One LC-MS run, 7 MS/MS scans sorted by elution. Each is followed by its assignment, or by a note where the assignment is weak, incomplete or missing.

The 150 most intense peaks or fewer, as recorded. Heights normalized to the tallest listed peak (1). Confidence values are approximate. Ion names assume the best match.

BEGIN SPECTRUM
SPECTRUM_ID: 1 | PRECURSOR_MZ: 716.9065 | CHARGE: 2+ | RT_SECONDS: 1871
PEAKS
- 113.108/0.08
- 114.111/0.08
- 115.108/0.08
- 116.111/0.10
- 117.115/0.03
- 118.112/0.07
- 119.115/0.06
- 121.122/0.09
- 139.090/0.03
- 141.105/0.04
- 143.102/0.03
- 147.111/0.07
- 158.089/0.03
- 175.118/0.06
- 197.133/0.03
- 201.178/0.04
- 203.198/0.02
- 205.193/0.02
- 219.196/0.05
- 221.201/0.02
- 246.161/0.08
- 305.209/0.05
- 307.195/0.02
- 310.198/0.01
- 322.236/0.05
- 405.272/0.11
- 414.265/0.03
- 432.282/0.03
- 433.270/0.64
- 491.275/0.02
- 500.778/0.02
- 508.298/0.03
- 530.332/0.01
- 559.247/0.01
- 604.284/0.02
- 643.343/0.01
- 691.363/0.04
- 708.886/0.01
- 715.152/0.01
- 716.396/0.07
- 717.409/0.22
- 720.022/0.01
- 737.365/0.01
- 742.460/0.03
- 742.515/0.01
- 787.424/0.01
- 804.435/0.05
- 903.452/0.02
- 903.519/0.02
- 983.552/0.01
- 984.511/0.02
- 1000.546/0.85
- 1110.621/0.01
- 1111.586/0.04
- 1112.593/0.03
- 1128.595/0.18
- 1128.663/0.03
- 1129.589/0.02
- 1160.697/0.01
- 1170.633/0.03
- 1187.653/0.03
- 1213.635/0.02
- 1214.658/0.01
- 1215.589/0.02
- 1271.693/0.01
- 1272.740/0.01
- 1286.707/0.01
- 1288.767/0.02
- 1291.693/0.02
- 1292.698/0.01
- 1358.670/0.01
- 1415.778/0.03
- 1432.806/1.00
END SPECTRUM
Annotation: precursor at 1432.806, y8 at 1000.546, b1 at 433.270, a1 at 405.272, reporter at 116.111, reporter at 121.122, reporter at 113.108, reporter at 114.111, reporter at 115.108, reporter at 118.112, reporter at 119.115, y1 at 175.118, b4 at 804.435, b3 at 691.363, y1-NH3 at 158.089, reporter at 117.115, y6 at 742.460, b5 at 903.519, y8 2+ at 500.778, b4-NH3 at 787.424
Assignment: (+304.21)-QEELVQQVR (0.45); alternatively (+304.21)-QPVLSQTEAR (0.05); alternatively other (0.50)
More than one peptide fits the precursor and some of the fragments.

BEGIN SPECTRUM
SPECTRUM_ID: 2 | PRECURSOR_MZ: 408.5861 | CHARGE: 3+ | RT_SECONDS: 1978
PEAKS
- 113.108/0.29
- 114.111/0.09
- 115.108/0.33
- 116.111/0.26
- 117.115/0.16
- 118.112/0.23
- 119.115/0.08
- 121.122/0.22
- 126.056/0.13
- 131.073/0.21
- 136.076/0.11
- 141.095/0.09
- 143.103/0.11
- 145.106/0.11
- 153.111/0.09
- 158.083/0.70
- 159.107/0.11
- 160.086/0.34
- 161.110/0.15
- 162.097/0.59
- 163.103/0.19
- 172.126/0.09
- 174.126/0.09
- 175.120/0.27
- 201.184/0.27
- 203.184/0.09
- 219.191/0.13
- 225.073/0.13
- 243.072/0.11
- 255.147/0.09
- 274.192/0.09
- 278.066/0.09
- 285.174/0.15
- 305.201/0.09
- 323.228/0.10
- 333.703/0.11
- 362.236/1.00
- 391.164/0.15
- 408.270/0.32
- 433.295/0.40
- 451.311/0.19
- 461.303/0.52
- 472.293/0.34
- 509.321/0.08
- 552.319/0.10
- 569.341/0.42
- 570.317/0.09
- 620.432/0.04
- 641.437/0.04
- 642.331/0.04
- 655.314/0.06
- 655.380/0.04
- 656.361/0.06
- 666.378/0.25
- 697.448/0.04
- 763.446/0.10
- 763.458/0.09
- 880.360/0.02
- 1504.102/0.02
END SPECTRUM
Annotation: b1 at 362.236, b2 at 461.303, y5 at 569.341, y4 at 472.293, reporter at 115.108, reporter at 113.108, y1 at 175.120, reporter at 116.111, reporter at 118.112, reporter at 121.122, reporter at 117.115, y5 2+ at 285.174, y6 2+ at 333.703, y5-NH3 at 552.319, y7 at 763.446, y2 at 274.192, reporter at 114.111, reporter at 119.115
Assignment: (+304.21)-GVPPPPTVR (0.99)

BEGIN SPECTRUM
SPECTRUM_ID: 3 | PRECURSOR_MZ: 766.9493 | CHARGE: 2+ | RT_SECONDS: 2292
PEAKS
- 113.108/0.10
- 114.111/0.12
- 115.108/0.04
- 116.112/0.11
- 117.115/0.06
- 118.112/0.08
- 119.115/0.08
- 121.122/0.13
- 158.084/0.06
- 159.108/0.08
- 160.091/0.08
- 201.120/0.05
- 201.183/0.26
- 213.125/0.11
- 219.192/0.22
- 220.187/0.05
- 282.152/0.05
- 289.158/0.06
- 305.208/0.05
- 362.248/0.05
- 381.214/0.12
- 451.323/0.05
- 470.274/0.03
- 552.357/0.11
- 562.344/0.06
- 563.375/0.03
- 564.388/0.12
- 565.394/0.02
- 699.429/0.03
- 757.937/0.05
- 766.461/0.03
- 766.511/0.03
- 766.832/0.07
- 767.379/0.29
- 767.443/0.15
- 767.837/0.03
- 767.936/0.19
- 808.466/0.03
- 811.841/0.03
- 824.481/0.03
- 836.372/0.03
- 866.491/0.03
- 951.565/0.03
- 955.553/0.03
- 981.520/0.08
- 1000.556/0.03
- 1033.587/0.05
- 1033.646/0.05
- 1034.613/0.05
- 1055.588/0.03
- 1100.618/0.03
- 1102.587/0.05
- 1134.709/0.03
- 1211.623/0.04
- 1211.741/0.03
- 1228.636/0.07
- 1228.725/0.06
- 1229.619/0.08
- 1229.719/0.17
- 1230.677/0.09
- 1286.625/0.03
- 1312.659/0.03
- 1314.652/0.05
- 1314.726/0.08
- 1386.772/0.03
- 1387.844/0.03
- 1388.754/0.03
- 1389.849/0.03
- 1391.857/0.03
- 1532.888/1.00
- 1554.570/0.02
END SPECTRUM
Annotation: reporter at 121.122, reporter at 114.111, b4-H2O at 381.214, reporter at 116.112, b2 at 213.125, y2 at 552.357, reporter at 113.108, reporter at 119.115, b9 at 981.520, reporter at 118.112, reporter at 117.115, b3-H2O at 282.152, y1 at 451.323, precursor-H2O 2+ at 757.937, y6 at 1033.646, reporter at 115.108
Assignment: (+42.01)-AVSVTPIRDTK(+304.21) (0.90)

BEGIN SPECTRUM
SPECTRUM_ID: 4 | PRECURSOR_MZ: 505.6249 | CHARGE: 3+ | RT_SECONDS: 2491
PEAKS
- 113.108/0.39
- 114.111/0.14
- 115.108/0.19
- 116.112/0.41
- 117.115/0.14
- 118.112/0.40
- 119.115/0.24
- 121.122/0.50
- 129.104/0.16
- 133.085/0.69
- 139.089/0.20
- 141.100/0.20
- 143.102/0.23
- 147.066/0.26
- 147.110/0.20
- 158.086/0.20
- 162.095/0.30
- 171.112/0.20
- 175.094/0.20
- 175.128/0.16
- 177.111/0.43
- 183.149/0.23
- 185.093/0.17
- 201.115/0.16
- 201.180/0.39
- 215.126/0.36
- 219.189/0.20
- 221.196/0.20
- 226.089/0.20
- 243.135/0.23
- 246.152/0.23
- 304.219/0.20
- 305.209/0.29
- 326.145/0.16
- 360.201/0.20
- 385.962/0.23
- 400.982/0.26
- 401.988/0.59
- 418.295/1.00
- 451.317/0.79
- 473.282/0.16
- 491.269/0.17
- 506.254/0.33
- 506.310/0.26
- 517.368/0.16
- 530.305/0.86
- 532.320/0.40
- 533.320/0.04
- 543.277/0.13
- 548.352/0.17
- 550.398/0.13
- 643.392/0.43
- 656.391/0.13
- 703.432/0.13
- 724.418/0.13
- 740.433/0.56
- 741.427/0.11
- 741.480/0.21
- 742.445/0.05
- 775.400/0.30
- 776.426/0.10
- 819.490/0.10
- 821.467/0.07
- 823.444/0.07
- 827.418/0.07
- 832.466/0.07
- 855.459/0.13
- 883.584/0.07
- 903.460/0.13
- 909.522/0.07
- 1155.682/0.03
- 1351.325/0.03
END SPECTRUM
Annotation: b1 at 418.295, y5 at 530.305, y7 at 740.433, reporter at 121.122, y6 at 643.392, reporter at 116.112, reporter at 118.112, reporter at 113.108, reporter at 119.115, y3 at 360.201, reporter at 115.108, y4 at 473.282, reporter at 114.111, reporter at 117.115, y8 at 855.459, b8 at 1155.682
Assignment: (+304.21)-INQDPLGIQGR (0.99)

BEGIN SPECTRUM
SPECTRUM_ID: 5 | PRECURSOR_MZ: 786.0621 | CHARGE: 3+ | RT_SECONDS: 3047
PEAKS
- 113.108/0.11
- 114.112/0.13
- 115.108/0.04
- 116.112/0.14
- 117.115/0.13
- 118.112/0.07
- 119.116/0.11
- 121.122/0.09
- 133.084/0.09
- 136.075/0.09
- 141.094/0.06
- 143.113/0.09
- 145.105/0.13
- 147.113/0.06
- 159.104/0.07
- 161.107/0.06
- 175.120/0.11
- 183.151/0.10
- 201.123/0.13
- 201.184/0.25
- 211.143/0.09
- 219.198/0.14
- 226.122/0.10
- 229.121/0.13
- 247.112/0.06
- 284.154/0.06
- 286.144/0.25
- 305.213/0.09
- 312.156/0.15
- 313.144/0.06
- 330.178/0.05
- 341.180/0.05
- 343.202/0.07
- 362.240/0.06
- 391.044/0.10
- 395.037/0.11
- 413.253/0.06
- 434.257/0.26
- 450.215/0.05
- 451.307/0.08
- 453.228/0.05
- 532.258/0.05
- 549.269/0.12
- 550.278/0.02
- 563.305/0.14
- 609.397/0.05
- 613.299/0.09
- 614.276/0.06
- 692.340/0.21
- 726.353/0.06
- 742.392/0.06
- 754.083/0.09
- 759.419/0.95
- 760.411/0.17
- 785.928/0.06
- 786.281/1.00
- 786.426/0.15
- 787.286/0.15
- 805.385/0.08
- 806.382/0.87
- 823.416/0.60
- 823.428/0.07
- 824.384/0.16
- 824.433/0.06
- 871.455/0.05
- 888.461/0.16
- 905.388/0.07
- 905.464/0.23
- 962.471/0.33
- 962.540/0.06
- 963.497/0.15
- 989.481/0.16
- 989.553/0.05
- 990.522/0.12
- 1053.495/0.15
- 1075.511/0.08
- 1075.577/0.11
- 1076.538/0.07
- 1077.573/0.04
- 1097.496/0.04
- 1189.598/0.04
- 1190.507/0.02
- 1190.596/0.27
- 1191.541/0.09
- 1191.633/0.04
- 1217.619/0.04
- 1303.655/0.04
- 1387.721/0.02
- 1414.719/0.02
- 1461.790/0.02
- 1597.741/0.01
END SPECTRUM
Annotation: y6-CH4SO at 759.419, b4 at 806.382, y6 at 823.416, b6 at 962.471, b8 at 1190.596, b1 at 434.257, b5 at 905.464, b3 at 692.340, y7-CH4SO at 888.461, y8 at 1053.495, b2 at 563.305, reporter at 116.112, reporter at 117.115, reporter at 114.112, reporter at 113.108, reporter at 119.116, y1 at 175.120, b7 at 1075.577, immonium Y at 136.075, reporter at 121.122, whole tag at 305.213, reporter at 118.112, y5 at 726.353, y3 at 450.215, reporter at 115.108, y10-CH4SO at 1217.619, b9 at 1303.655, b10-NH3 at 1387.721
Assignment: (+304.21)-EEENVGIDITEPLYM(+15.99)QR (0.99)

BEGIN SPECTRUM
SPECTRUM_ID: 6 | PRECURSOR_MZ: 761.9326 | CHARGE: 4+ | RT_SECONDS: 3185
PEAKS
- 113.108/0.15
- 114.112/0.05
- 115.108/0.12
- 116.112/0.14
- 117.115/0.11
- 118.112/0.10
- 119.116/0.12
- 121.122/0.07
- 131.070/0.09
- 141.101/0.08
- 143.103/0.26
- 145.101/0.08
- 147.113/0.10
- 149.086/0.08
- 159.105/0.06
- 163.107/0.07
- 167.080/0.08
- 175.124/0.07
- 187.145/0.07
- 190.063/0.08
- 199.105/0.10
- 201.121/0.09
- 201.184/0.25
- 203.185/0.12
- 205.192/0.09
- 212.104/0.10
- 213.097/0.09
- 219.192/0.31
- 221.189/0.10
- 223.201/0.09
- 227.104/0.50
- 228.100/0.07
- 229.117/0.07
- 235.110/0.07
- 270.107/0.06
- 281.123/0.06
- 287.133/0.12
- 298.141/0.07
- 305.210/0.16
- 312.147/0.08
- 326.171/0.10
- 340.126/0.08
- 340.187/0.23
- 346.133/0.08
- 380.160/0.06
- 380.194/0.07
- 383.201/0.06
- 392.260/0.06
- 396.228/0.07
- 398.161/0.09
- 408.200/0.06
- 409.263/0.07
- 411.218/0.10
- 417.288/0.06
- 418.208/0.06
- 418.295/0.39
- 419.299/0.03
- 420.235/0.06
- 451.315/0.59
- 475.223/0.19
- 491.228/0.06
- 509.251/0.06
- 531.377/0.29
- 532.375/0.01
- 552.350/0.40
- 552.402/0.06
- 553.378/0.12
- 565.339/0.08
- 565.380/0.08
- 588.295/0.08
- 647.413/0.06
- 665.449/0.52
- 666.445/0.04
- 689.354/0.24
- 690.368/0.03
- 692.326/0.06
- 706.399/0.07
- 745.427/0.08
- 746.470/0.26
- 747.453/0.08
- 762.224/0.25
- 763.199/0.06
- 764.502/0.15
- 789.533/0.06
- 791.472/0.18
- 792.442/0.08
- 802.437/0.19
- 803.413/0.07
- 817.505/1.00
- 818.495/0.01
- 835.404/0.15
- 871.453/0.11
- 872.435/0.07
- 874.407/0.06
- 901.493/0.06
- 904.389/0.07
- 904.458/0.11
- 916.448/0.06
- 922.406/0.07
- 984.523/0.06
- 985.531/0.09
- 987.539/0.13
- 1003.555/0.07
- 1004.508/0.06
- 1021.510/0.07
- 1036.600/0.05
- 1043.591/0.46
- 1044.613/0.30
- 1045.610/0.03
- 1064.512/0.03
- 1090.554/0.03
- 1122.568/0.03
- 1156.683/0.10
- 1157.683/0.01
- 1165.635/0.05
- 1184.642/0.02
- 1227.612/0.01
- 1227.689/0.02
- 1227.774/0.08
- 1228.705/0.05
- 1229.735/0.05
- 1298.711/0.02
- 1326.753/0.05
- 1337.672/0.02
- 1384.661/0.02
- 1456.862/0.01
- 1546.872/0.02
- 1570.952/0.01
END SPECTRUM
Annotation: b6 at 817.505, y1 at 451.315, y3 at 665.449, b8 at 1043.591, b1 at 418.295, b2 at 531.377, b5 at 746.470, internal PEL at 340.187, whole tag at 305.210, reporter at 113.108, reporter at 116.112, reporter at 119.116, reporter at 115.108, internal TGGA at 287.133, reporter at 117.115, internal PVE at 326.171, b9 at 1156.683, reporter at 118.112, reporter at 121.122, internal APE at 298.141, reporter at 114.112, b1 iso1 at 419.299, b2 iso1 at 532.375, b9 iso1 at 1157.683
Assignment: (+304.21)-IITGGAPELAVEGNGPVESNAVLTK(+304.21) (0.90)

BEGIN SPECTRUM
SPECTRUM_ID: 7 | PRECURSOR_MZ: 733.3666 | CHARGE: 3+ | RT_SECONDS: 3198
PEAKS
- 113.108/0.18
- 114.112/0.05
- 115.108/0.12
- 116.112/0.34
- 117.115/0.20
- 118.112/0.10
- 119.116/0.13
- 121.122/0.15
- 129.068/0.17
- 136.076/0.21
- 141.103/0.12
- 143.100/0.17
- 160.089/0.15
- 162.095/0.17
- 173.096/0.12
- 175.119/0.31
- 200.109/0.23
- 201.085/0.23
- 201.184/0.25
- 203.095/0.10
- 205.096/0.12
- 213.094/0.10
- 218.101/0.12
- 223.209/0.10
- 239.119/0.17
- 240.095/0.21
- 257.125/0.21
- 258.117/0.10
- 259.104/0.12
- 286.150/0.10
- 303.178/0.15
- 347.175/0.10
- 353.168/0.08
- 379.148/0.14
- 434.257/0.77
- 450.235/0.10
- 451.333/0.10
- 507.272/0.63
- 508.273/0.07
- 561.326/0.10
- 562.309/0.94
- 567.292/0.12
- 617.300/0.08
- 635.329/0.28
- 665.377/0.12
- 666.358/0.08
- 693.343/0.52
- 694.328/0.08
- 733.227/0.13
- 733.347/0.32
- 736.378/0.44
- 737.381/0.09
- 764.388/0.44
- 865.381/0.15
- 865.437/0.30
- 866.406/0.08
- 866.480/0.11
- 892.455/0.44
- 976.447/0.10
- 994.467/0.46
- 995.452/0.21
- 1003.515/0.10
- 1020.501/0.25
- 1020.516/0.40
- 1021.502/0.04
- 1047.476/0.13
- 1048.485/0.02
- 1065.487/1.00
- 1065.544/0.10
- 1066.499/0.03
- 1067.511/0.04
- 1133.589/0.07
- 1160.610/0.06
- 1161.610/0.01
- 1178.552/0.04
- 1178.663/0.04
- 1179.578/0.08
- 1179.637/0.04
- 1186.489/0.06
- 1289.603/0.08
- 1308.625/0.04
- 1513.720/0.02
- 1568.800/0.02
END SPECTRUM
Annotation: y9 at 1065.487, b2 at 562.309, b1 at 434.257, y4 at 507.272, b3 at 693.343, y8 at 994.467, y6 at 736.378, b4 at 764.388, b5 at 892.455, b6 at 1020.516, reporter at 116.112, y1 at 175.119, y5 at 635.329, internal QQ at 257.125, reporter at 117.115, reporter at 113.108, reporter at 121.122, y2 at 303.178, y9-H2O at 1047.476, reporter at 119.116, internal GF at 205.096, reporter at 115.108, y2-NH3 at 286.150, reporter at 118.112, y8-H2O at 976.447, y6 iso1 at 737.381, y11-NH3 at 1289.603, b7 at 1133.589, y4 iso1 at 508.273, reporter at 114.112, y9 iso1 at 1066.499, y9-H2O iso1 at 1048.485
Assignment: (+304.21)-EQMAQQLAEETQGFQR (0.99)

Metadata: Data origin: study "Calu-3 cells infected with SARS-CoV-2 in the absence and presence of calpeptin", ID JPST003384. The specimen is from Homo sapiens. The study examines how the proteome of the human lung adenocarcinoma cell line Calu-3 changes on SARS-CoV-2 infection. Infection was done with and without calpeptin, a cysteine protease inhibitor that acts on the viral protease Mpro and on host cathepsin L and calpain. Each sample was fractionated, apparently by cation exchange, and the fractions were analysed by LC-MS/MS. Conditions of this sample: strain: Calu-3; material: cells. The digest was prepared with trypsin. Spectra from TripleTOF 5600.